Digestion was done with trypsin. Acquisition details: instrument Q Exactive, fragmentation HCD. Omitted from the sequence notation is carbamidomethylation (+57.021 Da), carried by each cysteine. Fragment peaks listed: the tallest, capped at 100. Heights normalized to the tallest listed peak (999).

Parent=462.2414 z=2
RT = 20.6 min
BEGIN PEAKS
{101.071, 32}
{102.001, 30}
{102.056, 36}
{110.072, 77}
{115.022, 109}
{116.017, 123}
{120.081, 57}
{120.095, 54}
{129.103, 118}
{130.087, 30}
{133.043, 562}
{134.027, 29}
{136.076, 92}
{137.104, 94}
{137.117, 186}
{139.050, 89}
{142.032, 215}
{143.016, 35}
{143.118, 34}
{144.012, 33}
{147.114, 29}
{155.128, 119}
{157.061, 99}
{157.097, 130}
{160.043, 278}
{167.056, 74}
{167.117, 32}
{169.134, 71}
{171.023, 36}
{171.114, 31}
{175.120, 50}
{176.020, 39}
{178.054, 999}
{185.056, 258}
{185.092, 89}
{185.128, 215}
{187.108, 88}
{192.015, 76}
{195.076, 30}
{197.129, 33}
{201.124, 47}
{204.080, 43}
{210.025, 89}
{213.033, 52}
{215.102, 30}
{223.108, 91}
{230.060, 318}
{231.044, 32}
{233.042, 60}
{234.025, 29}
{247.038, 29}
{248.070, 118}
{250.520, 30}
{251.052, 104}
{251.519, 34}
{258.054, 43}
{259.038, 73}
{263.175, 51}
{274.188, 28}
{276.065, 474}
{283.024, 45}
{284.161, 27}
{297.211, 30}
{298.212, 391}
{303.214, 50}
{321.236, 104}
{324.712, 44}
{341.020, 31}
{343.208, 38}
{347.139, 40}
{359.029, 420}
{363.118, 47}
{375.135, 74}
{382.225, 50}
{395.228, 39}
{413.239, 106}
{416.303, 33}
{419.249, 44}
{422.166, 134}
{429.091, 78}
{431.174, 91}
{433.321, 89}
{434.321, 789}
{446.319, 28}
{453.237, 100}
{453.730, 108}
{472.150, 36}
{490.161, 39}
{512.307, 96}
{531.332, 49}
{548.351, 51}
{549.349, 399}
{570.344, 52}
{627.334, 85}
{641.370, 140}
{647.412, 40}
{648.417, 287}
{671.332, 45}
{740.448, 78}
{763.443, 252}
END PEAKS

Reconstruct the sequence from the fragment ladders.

A precursor at m/z 462.2414 with charge 2+ means a neutral mass of 922.468 Da.

y ladder from the C-terminus, baseline water + proton = 19.018:
y1 155.128: +136.110 = K(+8.01)
y2 321.236: +166.108 = R(+10.01)
y3 434.321: +113.085 = L/I
y4 549.349: +115.028 = D
y5 648.417: +99.068 = V
y6 763.443: +115.026 = D
Final y -> MH+: 160.03 = C(+57.02)

The b series goes from the N-terminus, and its starting value is a proton (1.007):
b2 276.065: +275.058 = a gap (could be C(+57.02) + D, in either order)
b3 375.135: +99.070 = V
b4 490.161: +115.026 = D
Step from the last b ion to MH+ less water: 415.30 = a gap (residues unknown)

Matched to CDVDIR[+10.0083]K[+8.0142], 922.466 Da calc. The ladders do not distinguish L from I.

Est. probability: 99%
Explained peaks:
* 133.043 = a1
* 137.117 = y1-H2O
* 155.128 = y1
* 248.070 = a2
* 258.054 = b2-H2O
* 276.065 = b2
* 321.236 = y2
* 324.712 = y5 2+
* 347.139 = a3
* 375.135 = b3
* 382.225 = y6 2+
* 395.228 = DIR[+10.0083] internal
* 434.321 = y3
* 453.237 = prec-H2O 2+
* 453.730 = prec-NH3 2+
* 472.150 = b4-H2O
* 490.161 = b4
* 531.332 = y4-H2O
* 549.349 = y4
* 648.417 = y5
* 763.443 = y6